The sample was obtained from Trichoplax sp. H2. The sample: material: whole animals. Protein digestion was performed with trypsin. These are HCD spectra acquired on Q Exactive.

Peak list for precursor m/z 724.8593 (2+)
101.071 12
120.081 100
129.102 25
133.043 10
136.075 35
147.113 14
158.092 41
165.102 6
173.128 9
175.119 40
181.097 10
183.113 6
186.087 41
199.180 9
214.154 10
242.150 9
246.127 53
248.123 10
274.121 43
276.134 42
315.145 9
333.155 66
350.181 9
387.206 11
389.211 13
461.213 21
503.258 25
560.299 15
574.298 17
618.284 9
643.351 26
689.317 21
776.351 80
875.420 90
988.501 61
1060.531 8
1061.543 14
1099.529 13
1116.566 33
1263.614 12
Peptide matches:
1) NAFQIVSADNVDR (confidence 99%)
Elemental formula: C61H97N19O22 | Precursor error: -1.0 ppm | Explained intensity: 71% | Backbone bonds with an ion: 10 of 12 | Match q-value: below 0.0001 | Residues whose order the peaks leave open: N1-A2, V11-D12
Assignments: y1 175.119; y3 389.211; y4 503.258; y5 618.284; y6 689.317; y7 776.351; y8 875.420; y9 988.501; y10 1116.566; y11 1263.614; b2 186.087; b3 333.155; b4 461.213; b5 574.298; y10-17 1099.529; b3-18 315.145; a2 158.092; QI-28 internal 214.154; QI internal 242.150; FQ internal 276.134; Imm-Q 101.071; Imm-F 120.081